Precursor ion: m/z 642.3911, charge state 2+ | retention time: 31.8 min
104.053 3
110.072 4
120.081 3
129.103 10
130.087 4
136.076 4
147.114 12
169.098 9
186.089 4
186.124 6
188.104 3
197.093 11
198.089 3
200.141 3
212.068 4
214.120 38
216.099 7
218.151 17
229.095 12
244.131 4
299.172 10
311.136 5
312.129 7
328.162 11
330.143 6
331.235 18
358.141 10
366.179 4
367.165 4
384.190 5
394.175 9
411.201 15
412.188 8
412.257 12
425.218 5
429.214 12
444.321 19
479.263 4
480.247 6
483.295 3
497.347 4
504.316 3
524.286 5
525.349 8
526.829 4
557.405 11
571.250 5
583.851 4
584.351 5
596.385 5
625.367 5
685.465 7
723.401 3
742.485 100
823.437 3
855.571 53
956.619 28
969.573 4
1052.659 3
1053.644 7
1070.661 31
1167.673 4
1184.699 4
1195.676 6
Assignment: VNNTIGQILLAK
ID confidence: 99%
Mods: none | Chemical formula: C57H102N16O17 | Calculated mass: 1282.7609 Da | Intensity explained: 81% | Backbone bonds with an ion: 11 of 11 | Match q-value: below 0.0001 | Protein: Tryptophan synthase beta chain (trpB-1, Q72FX8) | Residues: 98-109 | Measured neutral mass: 1282.768 Da | Order not fixed by the main ion series: none
What each peak is: y1-H2O 129.10 | y1-NH3 130.09 | y1 147.11 | int GQ 186.09 | a2 186.12 | int NT-CO 188.10 | b2-NH3 197.09 | int NT-H2O 198.09 | y2-H2O 200.14 | b2 214.12 | int NT 216.10 | y2 218.15 | int NN 229.10 | int IGQ 299.17 | b3-NH3 311.14 | int NNT-H2O 312.13 | b3 328.16 | int NNT 330.14 | y3 331.24 | b4-H2O 411.20 | b4-NH3 412.19 | int IGQI 412.26 | b4 429.21 | y4 444.32 | b5-H2O 524.29 | y10-H2O++ 526.83 | y5 557.41 | y11-H2O++ 583.85 | y11-H2O++ isotope 584.35 | y6 685.47 | y7 742.49 | b8-NH3 823.44 | y8 855.57 | y9 956.62 | y10-H2O 1052.66 | y10-NH3 1053.64 | y10 1070.66 | y11-NH3 1167.67 | y11 1184.70

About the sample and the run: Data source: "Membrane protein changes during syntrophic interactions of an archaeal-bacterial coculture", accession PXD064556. The study's record names Nitratidesulfovibrio vulgaris str. Hildenborough and Methanococcus maripaludis S2. Recorded for this sample: material: whole cells; medium: CCMA medium, anaerobic, 37 °C; time: stationary phase. Protease: trypsin. Measured on Orbitrap Exploris 480 (HCD).